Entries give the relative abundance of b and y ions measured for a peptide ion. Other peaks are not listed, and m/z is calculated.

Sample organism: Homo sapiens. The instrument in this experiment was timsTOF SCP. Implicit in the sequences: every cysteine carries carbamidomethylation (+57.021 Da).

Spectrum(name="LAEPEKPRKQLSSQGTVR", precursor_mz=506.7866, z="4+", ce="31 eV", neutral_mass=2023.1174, x=[274.1874,375.2350,432.2565,488.2645,560.3151,589.3380,630.3625,647.3471,678.8890,734.3792,742.9364,765.4141,807.4577,847.4632,855.9841,1103.6167], intensity=[275,608,999,478,485,290,319,224,528,72,478,152,543,442,724,413], ion=["y2","y3","y4","y9++","y5","b10++","y11++","y6","y12++","y7","y13++","b7","y14++","y8","y15++","y10"])

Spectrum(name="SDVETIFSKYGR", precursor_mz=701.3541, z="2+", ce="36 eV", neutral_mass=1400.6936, x=[302.1347,395.2037,431.1772,523.2987,532.2249,610.3307,645.3090,757.3992,870.4832,971.5309,1100.5735], intensity=[731,999,583,407,462,83,472,416,472,250,222], ion=["b3","y3","b4","y4","b5","y5","b6","y6","y7","y8","y9"])

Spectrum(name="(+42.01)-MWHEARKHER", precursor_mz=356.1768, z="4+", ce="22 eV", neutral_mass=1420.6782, x=[249.1019,398.7305,441.2205,463.2518,531.7812,569.3154], intensity=[345,607,560,392,999,439], ion=["b3++","y6++","y3","y7++","y8++","y4"])

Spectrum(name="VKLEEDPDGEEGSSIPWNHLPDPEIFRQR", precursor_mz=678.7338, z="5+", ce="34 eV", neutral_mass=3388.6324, x=[303.1775,341.2547,463.7269,470.2973,473.2669,556.7590,579.3067,599.3399,606.3470,704.3782,714.3668,719.4311,848.4737,854.4393,902.9657,945.5265,983.4680], intensity=[521,640,819,222,666,367,555,196,615,452,999,299,640,427,393,307,299], ion=["y2","b3","b8++","b4","y7++","b10++","y9++","b5","y4","y11++","b6","y5","y6","y13++","y14++","y7","b9"])

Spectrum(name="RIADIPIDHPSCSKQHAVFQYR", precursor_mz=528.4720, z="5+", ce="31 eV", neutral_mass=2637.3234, x=[338.1823,341.2296,392.2110,456.2565,460.7405,466.2408,569.3406,613.3093,666.3933,712.3486,712.3777,755.8646,783.4148,804.3910,872.9205,920.4737,1031.5632,1048.5323], intensity=[255,176,55,999,164,240,109,103,27,131,304,73,264,194,194,106,97,88], ion=["y2","b3","y6++","b4","y7++","y3","b5","y4","b6","y11++","y5","y12++","y6","y13++","y14++","y7","b9","y8"])